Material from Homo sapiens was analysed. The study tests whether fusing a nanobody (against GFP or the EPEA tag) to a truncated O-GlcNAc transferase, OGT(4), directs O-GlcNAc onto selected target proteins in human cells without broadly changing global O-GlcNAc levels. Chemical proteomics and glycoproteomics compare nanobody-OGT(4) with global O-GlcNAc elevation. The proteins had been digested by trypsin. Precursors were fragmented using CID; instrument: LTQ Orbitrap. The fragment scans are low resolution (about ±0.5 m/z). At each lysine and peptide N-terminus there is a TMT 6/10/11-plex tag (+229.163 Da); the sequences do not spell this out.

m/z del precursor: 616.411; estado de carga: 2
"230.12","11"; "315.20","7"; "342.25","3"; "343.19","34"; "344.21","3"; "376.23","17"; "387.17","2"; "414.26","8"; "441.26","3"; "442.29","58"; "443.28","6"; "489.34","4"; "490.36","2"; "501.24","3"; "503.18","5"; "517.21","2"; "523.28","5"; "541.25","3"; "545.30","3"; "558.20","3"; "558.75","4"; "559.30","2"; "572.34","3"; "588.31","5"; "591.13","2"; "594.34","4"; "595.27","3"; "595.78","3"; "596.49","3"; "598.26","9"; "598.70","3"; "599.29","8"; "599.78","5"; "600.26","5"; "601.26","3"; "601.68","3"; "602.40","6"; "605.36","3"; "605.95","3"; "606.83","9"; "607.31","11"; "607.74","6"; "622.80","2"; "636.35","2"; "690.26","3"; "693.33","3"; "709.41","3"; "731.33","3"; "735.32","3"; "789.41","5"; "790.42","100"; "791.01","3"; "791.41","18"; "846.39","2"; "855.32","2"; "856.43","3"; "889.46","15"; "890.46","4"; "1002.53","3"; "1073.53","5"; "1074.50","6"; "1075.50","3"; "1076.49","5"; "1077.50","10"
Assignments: y(1) at 376.23; y(2) at 523.28; y(3) at 636.35; y(4) at 693.33; y(5) at 790.42; y(6) at 889.46; b(1) at 343.19; b(2) at 442.29; b(5) at 709.41; b(6) at 856.43; a(1) at 315.20; a(2) at 414.26; prec-H2O(2+) at 607.31; b(2) 13C at 443.28; y(6) 13C at 890.46
Match: LVPGLFK [firm]
PTMs: only the fixed ones
Elemental formula: C55[13C]8H104N10[15N]2O12
Bond coverage: 6 of 6
Order taken from the database: none